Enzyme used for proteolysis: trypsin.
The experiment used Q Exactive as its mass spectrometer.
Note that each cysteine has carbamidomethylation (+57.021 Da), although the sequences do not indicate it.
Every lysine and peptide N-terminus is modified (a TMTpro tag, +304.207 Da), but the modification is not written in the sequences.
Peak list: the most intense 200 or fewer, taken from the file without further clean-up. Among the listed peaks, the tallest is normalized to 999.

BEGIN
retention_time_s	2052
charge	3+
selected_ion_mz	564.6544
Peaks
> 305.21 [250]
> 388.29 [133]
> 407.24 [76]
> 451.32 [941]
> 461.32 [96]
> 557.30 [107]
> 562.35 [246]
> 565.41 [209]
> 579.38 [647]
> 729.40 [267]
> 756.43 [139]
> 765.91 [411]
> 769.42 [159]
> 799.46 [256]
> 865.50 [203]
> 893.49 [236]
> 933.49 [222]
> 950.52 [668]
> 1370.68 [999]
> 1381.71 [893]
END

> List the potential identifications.
RGGGGGFGYQK
Conf.: near certain, 99%

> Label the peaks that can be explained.
whole tag 305.21
y1+ 451.32
b1+ 461.32
b9++ 557.30
y2-NH3+ 562.35
y2+ 579.38
b6-NH3+ 729.40
y4+ 799.46
a7+ 865.50
b7+ 893.49
b8-NH3+ 933.49
b8+ 950.52

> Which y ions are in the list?
y1, y2 and y4.